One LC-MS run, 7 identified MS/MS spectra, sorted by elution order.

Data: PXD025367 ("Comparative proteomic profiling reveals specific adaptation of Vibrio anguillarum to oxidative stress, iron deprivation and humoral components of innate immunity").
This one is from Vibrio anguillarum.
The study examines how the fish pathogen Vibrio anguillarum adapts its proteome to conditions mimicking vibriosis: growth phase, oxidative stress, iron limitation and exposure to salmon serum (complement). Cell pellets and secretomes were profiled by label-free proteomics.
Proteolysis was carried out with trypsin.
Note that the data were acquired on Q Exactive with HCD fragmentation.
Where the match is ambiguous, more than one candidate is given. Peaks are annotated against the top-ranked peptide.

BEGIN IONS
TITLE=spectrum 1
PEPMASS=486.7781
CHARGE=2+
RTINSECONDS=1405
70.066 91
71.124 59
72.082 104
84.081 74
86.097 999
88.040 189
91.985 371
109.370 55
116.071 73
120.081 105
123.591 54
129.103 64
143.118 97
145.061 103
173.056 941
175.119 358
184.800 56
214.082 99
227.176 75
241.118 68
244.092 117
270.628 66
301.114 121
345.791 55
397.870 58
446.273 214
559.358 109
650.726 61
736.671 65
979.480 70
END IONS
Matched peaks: y1 (175.119), y4 (446.273), y5 (559.358), b2 (173.056), b3 (244.092), b4 (301.114), a1 (88.040), a2 (145.061), int. LL (227.176), V immonium (72.082), L/I immonium (86.097)
Best match: DGAGLLATVR (secure, 99%)
PTMs: none
Monoisotopic mass: 971.5400 Da

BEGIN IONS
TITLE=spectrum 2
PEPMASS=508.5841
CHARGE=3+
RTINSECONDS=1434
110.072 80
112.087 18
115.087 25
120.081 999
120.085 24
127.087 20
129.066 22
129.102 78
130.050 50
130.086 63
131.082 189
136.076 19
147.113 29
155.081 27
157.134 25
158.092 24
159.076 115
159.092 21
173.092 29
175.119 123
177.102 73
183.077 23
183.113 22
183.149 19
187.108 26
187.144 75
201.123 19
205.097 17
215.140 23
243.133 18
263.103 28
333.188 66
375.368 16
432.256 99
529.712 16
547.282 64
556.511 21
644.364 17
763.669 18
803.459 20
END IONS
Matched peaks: y1 (175.119), y3 (333.188), y4 (432.256), y5 (547.282), b2 (159.076), y1-NH3 (158.092), a2 (131.082), int. AG (129.066), int. AT-H2O (155.081), int. AT (173.092), int. GF-CO (177.102), int. GF (205.097), int. LE-CO (215.140), int. LE (243.133), int. FD (263.103), R-NH3 immonium (112.087), F immonium (120.081)
Best match: SALEATEAGFDVGTR (probable, 90%)
PTMs: none
Monoisotopic mass: 1522.7264 Da

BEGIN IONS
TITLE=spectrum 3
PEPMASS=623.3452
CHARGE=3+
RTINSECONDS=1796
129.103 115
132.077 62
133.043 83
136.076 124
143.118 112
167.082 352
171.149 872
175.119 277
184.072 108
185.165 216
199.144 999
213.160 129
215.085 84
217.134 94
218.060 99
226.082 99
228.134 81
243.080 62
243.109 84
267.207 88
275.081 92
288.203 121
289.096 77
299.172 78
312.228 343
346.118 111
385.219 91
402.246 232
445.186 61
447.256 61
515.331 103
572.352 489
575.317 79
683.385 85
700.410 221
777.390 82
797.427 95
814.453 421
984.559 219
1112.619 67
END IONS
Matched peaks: y1 (175.119), y2 (288.203), y3 (402.246), y4 (515.331), y5 (572.352), y6 (700.410), y7 (814.453), y9 (984.559), y10 (1112.619), b2 (199.144), b3 (312.228), y3-NH3 (385.219), y6-NH3 (683.385), y7-NH3 (797.427), a2 (171.149), int. VI-CO (185.165), int. VI (213.160), int. GC[Carbamidomethyl] (218.060), int. LN (228.134), int. NQ (243.109), int. GC[Carbamidomethyl]G (275.081), int. C[Carbamidomethyl]GA (289.096), int. QGL (299.172), int. GC[Carbamidomethyl]GA (346.118), C(cam) immonium (133.043)
Best match: VVIVGC[Carbamidomethyl]GAQGLNQGLNLR (secure, 99%)
PTMs: carbamidomethylation on C6
Monoisotopic mass: 1867.0098 Da

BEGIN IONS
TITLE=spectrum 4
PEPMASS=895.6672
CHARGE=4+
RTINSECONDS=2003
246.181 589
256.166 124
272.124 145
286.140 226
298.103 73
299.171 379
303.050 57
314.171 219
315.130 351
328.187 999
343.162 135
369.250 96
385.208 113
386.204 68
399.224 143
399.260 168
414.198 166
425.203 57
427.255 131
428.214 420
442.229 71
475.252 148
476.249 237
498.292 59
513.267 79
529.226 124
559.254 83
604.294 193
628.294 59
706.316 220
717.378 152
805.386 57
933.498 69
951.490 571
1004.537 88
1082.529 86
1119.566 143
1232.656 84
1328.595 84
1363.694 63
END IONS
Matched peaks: y2 (246.181), y5 (475.252), y6 (604.294), y7 (717.378), y9 (951.490), y9++ (476.249), y10 (1082.529), y12 (1328.595), b3 (328.187), b4 (427.255), b5 (498.292), a4 (399.260), int. GVD (272.124), int. DVA (286.140), int. VAQ (299.171), int. VDV (314.171), int. AQD (315.130), int. QDV (343.162), int. VDVA (385.208), int. DVAQ (414.198), int. QDVV (442.229)
Best match: LVDVAQDVVVTEHDC[Carbamidomethyl]GTQEGVDMMPHIEGGDVK (probable, 90%)
PTMs: carbamidomethylation on C15
Monoisotopic mass: 3578.6327 Da

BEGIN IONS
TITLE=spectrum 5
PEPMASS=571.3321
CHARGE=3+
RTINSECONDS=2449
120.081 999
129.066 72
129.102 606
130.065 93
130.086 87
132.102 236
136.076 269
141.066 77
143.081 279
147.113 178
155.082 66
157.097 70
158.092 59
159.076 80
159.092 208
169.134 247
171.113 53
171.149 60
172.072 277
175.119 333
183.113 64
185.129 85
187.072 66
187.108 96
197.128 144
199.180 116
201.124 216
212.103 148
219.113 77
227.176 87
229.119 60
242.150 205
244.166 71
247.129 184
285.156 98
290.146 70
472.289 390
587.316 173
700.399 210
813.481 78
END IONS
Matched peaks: y1 (175.119), y4 (472.289), y5 (587.316), y6 (700.399), y7 (813.481), b2 (185.129), y1-NH3 (158.092), y5-H2O++ (285.156), F immonium (120.081)
Best match: IAQAFATPVIIDSPLR (probable, 90%)
PTMs: none
Monoisotopic mass: 1710.9669 Da

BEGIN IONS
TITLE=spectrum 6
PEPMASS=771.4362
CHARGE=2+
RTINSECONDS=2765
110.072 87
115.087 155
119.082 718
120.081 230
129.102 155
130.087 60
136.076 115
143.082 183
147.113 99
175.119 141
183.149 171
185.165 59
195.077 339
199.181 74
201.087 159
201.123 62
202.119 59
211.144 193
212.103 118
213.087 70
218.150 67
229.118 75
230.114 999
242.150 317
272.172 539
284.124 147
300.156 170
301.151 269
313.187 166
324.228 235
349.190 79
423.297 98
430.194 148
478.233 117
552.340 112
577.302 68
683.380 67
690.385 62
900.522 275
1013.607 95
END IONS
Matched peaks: y1 (147.113), y2 (218.150), y3 (349.190), y4 (478.233), y5 (577.302), y6 (690.385), y8 (900.522), y9 (1013.607), b2 (230.114), b3 (301.151), b4 (430.194), y1-H2O (129.102), y1-NH3 (130.087), y2-NH3 (201.123), b2-H2O (212.103), b2-NH3 (213.087), b3-NH3 (284.124), a2 (202.119), int. AEV (300.156), int. LPI (324.228), int. VLPI (423.297), int. PILVE (552.340), int. PILVEM (683.380)
Best match: TQAEVLPILVEMAK (secure, 99%)
PTMs: none
Monoisotopic mass: 1540.8535 Da

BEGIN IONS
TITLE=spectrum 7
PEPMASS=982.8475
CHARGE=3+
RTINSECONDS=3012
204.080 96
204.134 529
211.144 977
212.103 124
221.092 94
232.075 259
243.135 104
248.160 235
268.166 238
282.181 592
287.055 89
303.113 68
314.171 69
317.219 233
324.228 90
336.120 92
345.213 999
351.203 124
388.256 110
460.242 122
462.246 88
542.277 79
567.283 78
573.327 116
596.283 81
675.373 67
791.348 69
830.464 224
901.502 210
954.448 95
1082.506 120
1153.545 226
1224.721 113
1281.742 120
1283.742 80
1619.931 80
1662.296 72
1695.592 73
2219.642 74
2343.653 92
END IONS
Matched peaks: y2 (204.134), y3 (317.219), y4 (388.256), y8 (830.464), y9 (901.502), y12 (1224.721), y13 (1281.742), b6 (596.283), b10 (954.448), b11 (1082.506), b12 (1153.545), int. GPL (268.166), int. API (282.181), int. AC[Carbamidomethyl]A (303.113), int. AEL (314.171), int. PLL (324.228)
Best match: AQASTHGIGMQAPIAC[Carbamidomethyl]AGPLLAAELEALGK (probable, 90%)
PTMs: carbamidomethylation on C16
Monoisotopic mass: 2945.5103 Da